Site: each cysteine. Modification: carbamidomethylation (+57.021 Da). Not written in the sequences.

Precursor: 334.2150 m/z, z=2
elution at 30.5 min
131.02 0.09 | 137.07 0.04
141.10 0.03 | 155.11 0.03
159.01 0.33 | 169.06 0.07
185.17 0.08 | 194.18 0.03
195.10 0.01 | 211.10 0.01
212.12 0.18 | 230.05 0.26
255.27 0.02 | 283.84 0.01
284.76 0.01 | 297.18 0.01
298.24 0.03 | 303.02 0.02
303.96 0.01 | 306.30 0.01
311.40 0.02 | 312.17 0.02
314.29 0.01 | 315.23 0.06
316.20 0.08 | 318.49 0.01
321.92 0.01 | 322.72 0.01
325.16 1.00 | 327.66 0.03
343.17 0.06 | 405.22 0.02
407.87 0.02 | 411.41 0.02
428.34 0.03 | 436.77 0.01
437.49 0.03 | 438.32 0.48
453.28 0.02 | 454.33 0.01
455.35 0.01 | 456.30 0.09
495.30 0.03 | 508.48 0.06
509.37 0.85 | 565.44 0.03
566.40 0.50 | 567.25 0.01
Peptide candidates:
- TGALLGK[+8.0142]: almost certain, 99%
Monoisotopic mass: 666.4156 Da | Error: -0.2 ppm | Matched intensity: 64% | Bonds covered: 6 of 6 | From protein: D-3-phosphoglycerate dehydrogenase (serA, A0A0H3KDB7) | Protein positions: 473-479 | Observed mass: 666.415 Da
Assignments:
131.02 0.09 a2 | 137.07 0.04 y1-H2O
141.10 0.03 b2-H2O | 155.11 0.03 y1
159.01 0.33 b2 | 169.06 0.07 unknown
185.17 0.08 unknown | 194.18 0.03 y2-H2O
195.10 0.01 unknown | 211.10 0.01 unknown
212.12 0.18 y2 or b3-H2O | 230.05 0.26 b3
255.27 0.02 unknown | 283.84 0.01 unknown
284.76 0.01 unknown | 297.18 0.01 unknown
298.24 0.03 unknown | 303.02 0.02 unknown
303.96 0.01 unknown | 306.30 0.01 unknown
311.40 0.02 unknown | 312.17 0.02 unknown
314.29 0.01 unknown | 315.23 0.06 a4
316.20 0.08 unknown | 318.49 0.01 unknown
321.92 0.01 unknown | 322.72 0.01 unknown
325.16 1.00 unknown | 327.66 0.03 unknown
343.17 0.06 b4 | 405.22 0.02 unknown
407.87 0.02 unknown | 411.41 0.02 unknown
428.34 0.03 a5 | 436.77 0.01 unknown
437.49 0.03 unknown | 438.32 0.48 y4
453.28 0.02 unknown | 454.33 0.01 unknown
455.35 0.01 unknown | 456.30 0.09 b5
495.30 0.03 b6-H2O | 508.48 0.06 unknown
509.37 0.85 y5 | 565.44 0.03 unknown
566.40 0.50 y6 | 567.25 0.01 y6 isotope

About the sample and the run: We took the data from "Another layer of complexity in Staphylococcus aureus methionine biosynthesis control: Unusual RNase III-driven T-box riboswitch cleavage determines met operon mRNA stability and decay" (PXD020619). This sample is of Staphylococcus aureus subsp. aureus str. Newman origin. enzyme=trypsin. The experiment used CID for fragmentation. MS2 resolution: low (0.5 m/z tolerance).